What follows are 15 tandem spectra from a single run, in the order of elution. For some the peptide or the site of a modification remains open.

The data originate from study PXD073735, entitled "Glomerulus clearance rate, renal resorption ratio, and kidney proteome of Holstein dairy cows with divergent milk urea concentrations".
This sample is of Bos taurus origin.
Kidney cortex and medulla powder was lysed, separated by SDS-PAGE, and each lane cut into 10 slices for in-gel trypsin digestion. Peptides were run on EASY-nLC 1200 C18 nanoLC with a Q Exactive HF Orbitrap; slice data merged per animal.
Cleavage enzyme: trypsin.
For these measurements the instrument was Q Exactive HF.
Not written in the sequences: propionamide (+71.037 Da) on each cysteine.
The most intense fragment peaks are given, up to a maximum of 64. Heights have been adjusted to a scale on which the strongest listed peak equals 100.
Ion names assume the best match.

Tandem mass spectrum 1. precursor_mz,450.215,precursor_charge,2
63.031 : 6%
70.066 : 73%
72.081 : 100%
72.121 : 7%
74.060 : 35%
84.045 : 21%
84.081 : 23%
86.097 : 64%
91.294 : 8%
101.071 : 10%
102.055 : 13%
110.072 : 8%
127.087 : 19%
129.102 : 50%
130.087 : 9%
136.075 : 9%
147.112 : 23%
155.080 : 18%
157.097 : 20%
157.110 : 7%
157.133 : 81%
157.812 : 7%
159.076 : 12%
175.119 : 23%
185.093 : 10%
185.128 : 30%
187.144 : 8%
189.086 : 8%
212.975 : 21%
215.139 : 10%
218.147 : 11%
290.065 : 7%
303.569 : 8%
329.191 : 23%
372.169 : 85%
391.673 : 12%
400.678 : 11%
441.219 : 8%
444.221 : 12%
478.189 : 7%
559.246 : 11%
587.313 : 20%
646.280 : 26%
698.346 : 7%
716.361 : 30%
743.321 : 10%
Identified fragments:
  175.12 y1 +R
  329.19 y3 +GP
  444.22 y4 +D
  559.25 y5 +D
  646.28 y6 +S
  743.32 y7 +P
  372.17 y7++
  400.68 y8++ +G
  157.10 b2 +VG
  391.67 y8-H2O++
  129.10 a2
  127.09 int. GP-CO
  155.08 int. GP
  185.09 int. PS
  70.07 imm P
  72.08 imm V
Top candidate: VGPSDDGPR [99%]
Mods: none; Molecular formula: C36H58N12O15; Bond coverage: 7 of 8

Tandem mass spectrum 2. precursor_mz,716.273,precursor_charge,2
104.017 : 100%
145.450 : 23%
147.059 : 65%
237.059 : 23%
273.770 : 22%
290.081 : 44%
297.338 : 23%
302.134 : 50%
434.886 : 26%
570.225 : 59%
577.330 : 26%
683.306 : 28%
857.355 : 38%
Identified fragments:
  570.23 y4
  683.31 y5 +I
  857.36 y6 +C
  290.08 b2 +CD
  147.06 a1
Top candidate: CDNGNCIEM[Oxidation]M[Oxidation]K [90%]
Mods: oxidation on M9 and oxidation on M10; Molecular formula: C53H90N16O22S4; Bond coverage: 4 of 10

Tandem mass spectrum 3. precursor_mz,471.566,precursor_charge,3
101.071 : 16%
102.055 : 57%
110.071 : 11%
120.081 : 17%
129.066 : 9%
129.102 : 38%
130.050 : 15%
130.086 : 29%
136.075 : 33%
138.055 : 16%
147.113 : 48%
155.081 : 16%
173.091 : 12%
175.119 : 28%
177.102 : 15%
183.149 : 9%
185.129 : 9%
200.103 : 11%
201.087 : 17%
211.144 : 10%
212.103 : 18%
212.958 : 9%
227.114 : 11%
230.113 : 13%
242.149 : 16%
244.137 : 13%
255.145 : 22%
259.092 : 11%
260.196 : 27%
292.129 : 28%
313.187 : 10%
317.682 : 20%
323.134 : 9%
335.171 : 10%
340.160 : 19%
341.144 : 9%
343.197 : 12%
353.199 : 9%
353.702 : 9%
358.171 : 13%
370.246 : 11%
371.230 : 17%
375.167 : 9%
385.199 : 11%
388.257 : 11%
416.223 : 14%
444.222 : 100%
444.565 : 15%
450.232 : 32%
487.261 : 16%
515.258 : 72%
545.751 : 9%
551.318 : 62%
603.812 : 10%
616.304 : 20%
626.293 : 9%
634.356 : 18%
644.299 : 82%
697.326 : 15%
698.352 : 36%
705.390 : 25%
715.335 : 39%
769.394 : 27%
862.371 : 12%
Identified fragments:
  147.11 y1 +K
  260.20 y2 +I
  388.26 y3 +Q
  551.32 y4 +Y
  698.35 y5 +M[Oxidation]
  769.39 y6 +A
  385.20 y6++
  244.14 b2 +SR
  444.22 b4 +AE
  515.26 b5 +A
  644.30 b6 +E
  715.34 b7 +A
  358.17 b7++
  862.37 b8 +M[Oxidation]
  129.10 y1-H2O
  130.09 y1-NH3
  370.25 y3-H2O
  371.23 y3-NH3
  634.36 y5-CH4SO
  705.39 y6-CH4SO
  353.20 y6-CH4SO++
  227.11 b2-NH3
  626.29 b6-H2O
  697.33 b7-H2O
  416.22 a4
  487.26 a5
  616.30 a6
  450.23 p-CH4SO+++
  173.09 int. AE-CO
  201.09 int. AE
  242.15 int. QI
  292.13 int. YQ
  101.07 imm Q
  102.06 imm E
  136.08 imm Y
Top candidate: SRAEAEAM[Oxidation]YQIK [99%]
Mods: oxidation on M8; Molecular formula: C59H97N17O21S; Bond coverage: 9 of 11

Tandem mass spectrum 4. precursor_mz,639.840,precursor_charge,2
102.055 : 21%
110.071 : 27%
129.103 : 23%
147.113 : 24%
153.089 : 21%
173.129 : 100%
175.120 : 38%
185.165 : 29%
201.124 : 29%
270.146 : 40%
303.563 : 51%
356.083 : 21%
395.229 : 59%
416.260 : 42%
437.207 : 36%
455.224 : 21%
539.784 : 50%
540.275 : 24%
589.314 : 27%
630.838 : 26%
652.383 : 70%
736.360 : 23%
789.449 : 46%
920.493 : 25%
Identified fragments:
  175.12 y1 +R
  416.26 y3 +LQ
  652.38 y5 +HV
  789.45 y6 +H
  395.23 y6++
  920.49 y7 +M
  539.78 y9++ +SA
  589.31 y10++ +V
  201.12 b2 +TV
  270.15 b3-H2O
  173.13 a2
  630.84 p-H2O++
  110.07 imm H
Top candidate: TVSAMHHVLQR [99%]
Mods: none; Molecular formula: C54H91N19O15S; Bond coverage: 7 of 10

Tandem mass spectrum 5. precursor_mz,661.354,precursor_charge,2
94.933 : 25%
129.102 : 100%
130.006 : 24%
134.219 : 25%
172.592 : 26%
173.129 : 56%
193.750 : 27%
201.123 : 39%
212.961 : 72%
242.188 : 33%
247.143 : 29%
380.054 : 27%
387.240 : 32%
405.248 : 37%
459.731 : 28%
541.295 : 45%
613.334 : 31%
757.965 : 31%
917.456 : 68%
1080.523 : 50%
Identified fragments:
  917.46 y9
  1080.52 y10 +Y
  242.19 b2 +KL
  405.25 b3 +Y
  387.24 b3-H2O
  541.30 int. PSVEK
Top candidate: KLYPSVEKPSSS [60%]

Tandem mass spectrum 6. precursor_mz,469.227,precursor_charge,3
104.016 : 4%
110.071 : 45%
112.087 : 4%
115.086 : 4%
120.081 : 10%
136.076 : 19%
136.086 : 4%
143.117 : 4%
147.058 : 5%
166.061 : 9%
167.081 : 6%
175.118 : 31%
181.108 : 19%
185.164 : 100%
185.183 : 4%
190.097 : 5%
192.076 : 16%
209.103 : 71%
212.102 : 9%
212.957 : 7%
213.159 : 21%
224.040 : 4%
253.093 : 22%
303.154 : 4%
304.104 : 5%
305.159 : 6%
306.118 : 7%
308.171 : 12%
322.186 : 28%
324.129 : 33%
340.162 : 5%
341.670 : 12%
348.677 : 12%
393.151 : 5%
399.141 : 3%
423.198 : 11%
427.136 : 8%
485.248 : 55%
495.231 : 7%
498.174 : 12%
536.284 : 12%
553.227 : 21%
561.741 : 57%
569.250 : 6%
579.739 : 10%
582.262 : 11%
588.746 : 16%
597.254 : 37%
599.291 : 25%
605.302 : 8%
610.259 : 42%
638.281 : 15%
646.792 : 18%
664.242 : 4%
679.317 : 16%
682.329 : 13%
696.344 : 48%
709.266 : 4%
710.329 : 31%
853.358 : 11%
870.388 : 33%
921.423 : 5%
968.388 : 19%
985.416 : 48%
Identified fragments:
  175.12 y1 +R
  322.19 y2 +F
  485.25 y3 +Y
  599.29 y4 +N
  696.34 y5 +P
  348.68 y5++
  870.39 y6 +C
  985.42 y7 +D
  561.74 y8++ +H
  597.25 y9++ +A
  646.79 y10++ +V
  213.16 b2 +LV
  536.28 b5 +AHD
  710.33 b6 +C
  921.42 b8 +PN
  305.16 y2-NH3
  582.26 y4-NH3
  679.32 y5-NH3
  340.16 y5-NH3++
  853.36 y6-NH3
  968.39 y7-NH3
  553.23 y8-NH3++
  588.75 y9-NH3++
  638.28 y10-NH3++
  185.16 a2
  682.33 a6
  181.11 int. AH-CO
  209.10 int. AH
  212.10 int. PN
  253.09 int. HD
  308.17 int. VAH
  324.13 int. AHD
  423.20 int. VAHD
  427.14 int. HDC
  498.17 int. AHDC
  110.07 imm H
  112.09 imm R-NH3
  120.08 imm F
  136.08 imm Y
Top candidate: LVAHDCPNYFR [99%]
Mods: only the fixed ones; Molecular formula: C63H92N18O17S; Bond coverage: 10 of 10

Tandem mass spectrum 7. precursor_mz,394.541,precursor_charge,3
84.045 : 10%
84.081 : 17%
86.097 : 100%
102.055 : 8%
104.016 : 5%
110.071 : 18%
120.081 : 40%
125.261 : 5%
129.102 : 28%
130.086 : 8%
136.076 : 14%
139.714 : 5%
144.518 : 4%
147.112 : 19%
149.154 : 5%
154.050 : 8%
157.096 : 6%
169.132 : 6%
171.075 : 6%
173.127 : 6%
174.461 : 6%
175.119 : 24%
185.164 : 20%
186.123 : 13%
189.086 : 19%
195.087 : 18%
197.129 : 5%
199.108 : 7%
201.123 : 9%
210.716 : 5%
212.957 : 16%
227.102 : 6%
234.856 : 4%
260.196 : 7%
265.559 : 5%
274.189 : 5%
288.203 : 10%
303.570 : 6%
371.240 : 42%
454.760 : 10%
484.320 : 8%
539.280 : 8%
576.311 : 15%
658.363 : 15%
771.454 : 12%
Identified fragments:
  175.12 y1 +R
  274.19 y2 +V
  371.24 y3 +P
  186.12 y3++
  484.32 y4 +L
  658.36 y5 +C
  771.45 y6 +L
  454.76 y7++ +H
  539.28 y9-NH3++
  189.09 a2
  169.13 int. PV-CO
  195.09 int. GH
  197.13 int. PV
  84.05 imm E-H2O
  86.10 imm L/I
  102.06 imm E
  110.07 imm H
Top candidate: SEGHLCLPVR [99%]
Mods: only the fixed ones; Molecular formula: C50H84N16O15S; Bond coverage: 7 of 9

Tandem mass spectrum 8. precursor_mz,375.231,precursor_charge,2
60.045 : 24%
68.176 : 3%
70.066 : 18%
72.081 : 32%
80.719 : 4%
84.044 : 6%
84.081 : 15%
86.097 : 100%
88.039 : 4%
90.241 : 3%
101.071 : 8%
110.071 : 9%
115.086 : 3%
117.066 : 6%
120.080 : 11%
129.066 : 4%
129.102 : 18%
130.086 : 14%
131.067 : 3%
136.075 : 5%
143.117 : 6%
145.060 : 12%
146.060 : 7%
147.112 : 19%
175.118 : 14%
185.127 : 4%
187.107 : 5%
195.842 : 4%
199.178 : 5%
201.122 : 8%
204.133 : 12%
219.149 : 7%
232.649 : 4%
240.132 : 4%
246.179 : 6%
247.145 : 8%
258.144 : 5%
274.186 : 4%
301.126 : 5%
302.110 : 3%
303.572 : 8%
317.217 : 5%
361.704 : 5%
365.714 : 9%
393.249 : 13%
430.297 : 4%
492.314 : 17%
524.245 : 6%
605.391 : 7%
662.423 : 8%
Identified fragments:
  147.11 y1 +K
  246.18 y2 +V
  393.25 y3 +F
  492.31 y4 +V
  662.42 y6 +GL
  145.06 b2 +SG
  258.14 b3 +L
  129.10 y1-H2O
  130.09 y1-NH3
  240.13 b3-H2O
  60.05 a1
  117.07 a2
  219.15 int. VF-CO
  247.15 int. VF
  72.08 imm V
  84.08 imm K-NH3
  86.10 imm L/I
  120.08 imm F
Top candidate: SGLVFVK [99%]
Mods: none; Molecular formula: C36H60N8O9; Bond coverage: 6 of 6

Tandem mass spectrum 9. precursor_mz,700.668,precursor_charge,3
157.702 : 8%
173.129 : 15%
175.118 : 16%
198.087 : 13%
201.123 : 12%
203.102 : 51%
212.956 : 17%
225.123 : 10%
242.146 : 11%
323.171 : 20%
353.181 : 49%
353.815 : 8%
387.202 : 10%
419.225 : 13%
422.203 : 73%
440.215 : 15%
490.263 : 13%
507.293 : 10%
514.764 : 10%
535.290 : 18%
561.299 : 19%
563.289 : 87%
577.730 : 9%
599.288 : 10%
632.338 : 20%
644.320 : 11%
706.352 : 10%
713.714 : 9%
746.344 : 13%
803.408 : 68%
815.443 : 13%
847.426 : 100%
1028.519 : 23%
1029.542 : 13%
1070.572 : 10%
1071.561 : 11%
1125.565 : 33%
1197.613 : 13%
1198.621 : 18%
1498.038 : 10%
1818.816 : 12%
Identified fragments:
  175.12 y1 +R
  706.35 y6
  803.41 y7 +P
  1028.52 y9 +PQ
  514.76 y9++
  1125.57 y10 +P
  563.29 y10++
  323.17 int. QPP
  507.29 int. PQPAL
Top candidate: ANTNMEVSQPPQPALEMSR [90%]
Mods: none; Molecular formula: C86H142N26O31S2; Bond coverage: 5 of 18

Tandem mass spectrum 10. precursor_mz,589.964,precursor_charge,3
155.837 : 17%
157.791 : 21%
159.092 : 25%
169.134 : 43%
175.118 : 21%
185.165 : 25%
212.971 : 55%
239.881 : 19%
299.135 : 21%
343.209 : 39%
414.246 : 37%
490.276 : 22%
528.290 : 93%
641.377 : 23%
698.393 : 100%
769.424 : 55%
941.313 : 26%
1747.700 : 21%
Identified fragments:
  175.12 y1 +R
  343.21 y3 +PA
  414.25 y4 +A
  528.29 y5 +N
  641.38 y6 +L
  698.39 y7 +G
  769.42 y8 +A
  159.09 imm W
Top candidate: ESGAPVWGGSAAGLNAPAR [90%]
Mods: none; Molecular formula: C76H118N24O25; Bond coverage: 7 of 18

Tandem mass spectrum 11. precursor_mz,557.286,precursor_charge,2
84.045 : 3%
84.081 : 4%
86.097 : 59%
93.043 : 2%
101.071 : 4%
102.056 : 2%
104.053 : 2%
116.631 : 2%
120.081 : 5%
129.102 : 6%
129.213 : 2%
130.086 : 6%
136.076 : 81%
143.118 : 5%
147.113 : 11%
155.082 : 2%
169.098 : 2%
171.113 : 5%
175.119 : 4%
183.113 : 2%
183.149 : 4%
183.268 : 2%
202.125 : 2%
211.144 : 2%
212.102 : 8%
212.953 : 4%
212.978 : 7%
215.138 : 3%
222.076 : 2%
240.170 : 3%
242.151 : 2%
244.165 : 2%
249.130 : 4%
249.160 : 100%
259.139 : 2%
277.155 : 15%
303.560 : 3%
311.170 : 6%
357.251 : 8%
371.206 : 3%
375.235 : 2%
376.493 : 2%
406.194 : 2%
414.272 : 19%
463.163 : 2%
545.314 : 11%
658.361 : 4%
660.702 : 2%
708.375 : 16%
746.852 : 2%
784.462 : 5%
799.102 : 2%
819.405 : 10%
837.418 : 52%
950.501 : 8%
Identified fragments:
  147.11 y1 +K
  357.25 y3 +PI
  414.27 y4 +G
  545.31 y5 +M
  708.38 y6 +Y
  837.42 y7 +E
  950.50 y8 +I
  277.16 b2 +YI
  406.19 b3 +E
  129.10 y1-H2O
  130.09 y1-NH3
  819.41 y7-H2O
  249.16 a2
  155.08 int. GP
  183.15 int. PI-CO
  211.14 int. PI
  84.05 imm E-H2O
  84.08 imm K-NH3
  86.10 imm L/I
  102.06 imm E
  104.05 imm M
  136.08 imm Y
Top candidate: YIEYMGPIK [99%]
Mods: none; Molecular formula: C53H80N10O14S; Bond coverage: 7 of 8

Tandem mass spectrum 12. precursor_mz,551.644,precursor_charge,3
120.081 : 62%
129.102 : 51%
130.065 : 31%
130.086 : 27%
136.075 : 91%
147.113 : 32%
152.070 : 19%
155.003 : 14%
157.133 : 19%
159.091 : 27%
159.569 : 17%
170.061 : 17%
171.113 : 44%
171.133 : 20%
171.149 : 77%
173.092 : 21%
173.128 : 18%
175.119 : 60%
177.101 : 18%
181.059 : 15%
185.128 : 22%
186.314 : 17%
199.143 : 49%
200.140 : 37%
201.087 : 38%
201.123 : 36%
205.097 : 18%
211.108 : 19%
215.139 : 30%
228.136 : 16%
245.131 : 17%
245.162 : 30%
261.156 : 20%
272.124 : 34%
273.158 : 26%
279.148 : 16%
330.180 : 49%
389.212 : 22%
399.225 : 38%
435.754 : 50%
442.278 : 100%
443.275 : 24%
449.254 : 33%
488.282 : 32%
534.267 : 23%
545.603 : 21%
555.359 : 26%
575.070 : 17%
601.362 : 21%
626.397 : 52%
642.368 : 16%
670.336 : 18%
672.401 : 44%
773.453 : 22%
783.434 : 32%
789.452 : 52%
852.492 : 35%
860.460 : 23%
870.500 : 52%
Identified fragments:
  147.11 y1 +K
  261.16 y2 +N
  389.21 y3 +Q
  488.28 y4 +V
  601.36 y5 +L
  672.40 y6 +A
  773.45 y7 +T
  870.50 y8 +P
  435.75 y8++
  199.14 b2 +VV
  399.23 b4 +AE
  670.34 b7 +VGD
  783.43 b8 +I
  129.10 y1-H2O
  130.09 y1-NH3
  852.49 y8-H2O
  171.15 a2
  272.12 int. VGD
Top candidate: VVAEVGDIPTALVQNK [99%]
Mods: none; Molecular formula: C73H125N19O24; Bond coverage: 11 of 15

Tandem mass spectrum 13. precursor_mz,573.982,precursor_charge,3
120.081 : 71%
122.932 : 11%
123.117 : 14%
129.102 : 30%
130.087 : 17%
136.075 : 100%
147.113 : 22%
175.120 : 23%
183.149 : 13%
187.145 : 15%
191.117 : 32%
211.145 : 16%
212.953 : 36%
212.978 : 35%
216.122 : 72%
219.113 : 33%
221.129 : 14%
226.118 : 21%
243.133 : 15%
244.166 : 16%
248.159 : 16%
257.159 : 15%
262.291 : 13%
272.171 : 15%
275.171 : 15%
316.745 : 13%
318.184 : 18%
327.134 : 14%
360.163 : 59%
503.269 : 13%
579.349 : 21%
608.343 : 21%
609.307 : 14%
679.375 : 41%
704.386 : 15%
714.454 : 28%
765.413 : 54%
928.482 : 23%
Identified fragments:
  147.11 y1 +K
  248.16 y2 +T
  579.35 y5 +AFL
  765.41 y7 +GE
  928.48 y8 +Y
  211.15 b2 +LP
  608.34 b6
  679.38 b7 +A
  129.10 y1-H2O
  130.09 y1-NH3
  183.15 a2
  191.12 int. AF-CO
  219.11 int. AF
  120.08 imm F
  136.08 imm Y
Top candidate: LPPATQALYGEAFLTK [99%]
Mods: none; Molecular formula: C81H126N18O23; Bond coverage: 8 of 15

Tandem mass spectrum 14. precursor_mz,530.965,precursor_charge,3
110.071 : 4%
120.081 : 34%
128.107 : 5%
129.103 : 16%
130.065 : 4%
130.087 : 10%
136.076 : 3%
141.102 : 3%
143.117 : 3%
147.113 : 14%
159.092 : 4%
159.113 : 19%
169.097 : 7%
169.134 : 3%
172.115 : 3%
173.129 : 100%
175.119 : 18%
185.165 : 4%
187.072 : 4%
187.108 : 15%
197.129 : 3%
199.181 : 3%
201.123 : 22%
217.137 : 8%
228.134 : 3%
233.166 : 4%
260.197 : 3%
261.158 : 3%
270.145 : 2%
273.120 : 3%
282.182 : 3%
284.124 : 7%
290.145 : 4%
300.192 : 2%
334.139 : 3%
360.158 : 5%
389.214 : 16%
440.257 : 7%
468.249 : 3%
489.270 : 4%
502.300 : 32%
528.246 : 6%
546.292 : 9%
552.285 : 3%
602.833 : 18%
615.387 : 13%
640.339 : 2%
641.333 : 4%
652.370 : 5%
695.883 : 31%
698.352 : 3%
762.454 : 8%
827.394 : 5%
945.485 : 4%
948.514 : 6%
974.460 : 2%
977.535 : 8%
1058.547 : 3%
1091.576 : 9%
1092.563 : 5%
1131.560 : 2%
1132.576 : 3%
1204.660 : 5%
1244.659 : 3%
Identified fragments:
  147.11 y1 +K
  260.20 y2 +L
  977.54 y8
  489.27 y8++
  1091.58 y9 +N
  546.29 y9++
  1204.66 y10 +L
  602.83 y10++
  652.37 y11++ +V
  695.88 y12++ +S
  201.12 b2 +TV
  129.10 y1-H2O
  130.09 y1-NH3
  270.15 b3-H2O
  173.13 a2
  159.11 int. VS-CO
  169.10 int. VS-H2O
  187.11 int. VS
  228.13 int. LN
  282.18 int. SVL-H2O
  300.19 int. SVL
  120.08 imm F
  159.09 imm W
Top candidate: TVSVLNGGFRNWLK [99%]
Mods: none; Molecular formula: C73H115N21O19; Bond coverage: 7 of 13

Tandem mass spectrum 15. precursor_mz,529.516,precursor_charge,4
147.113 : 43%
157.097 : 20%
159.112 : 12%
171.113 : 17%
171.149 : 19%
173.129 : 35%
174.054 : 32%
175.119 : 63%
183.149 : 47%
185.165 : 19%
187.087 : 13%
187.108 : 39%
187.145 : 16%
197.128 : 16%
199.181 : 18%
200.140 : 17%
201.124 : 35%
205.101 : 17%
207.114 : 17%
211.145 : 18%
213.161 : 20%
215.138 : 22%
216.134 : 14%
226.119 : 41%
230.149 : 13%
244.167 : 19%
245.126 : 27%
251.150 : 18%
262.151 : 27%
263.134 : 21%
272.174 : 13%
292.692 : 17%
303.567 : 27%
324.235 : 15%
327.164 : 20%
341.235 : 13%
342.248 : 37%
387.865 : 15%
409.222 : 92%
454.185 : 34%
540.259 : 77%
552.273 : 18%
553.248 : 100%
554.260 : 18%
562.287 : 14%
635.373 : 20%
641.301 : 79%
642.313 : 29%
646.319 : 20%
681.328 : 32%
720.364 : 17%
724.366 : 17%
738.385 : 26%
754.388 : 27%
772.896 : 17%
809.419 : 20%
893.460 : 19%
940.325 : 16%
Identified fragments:
  175.12 y1 +R
  262.15 y2 +S
  409.22 y3 +F
  540.26 y4 +M
  641.30 y5 +T
  754.39 y6 +L
  454.19 b5
  553.25 b6 +V
  681.33 b14++
  245.13 y2-NH3
  724.37 y13-H2O++
  772.90 y14-H2O++
Top candidate: GAGHMVPTDKPQAALTMFSR [90%]
Mods: none; Molecular formula: C91H147N27O27S2; Bond coverage: 8 of 19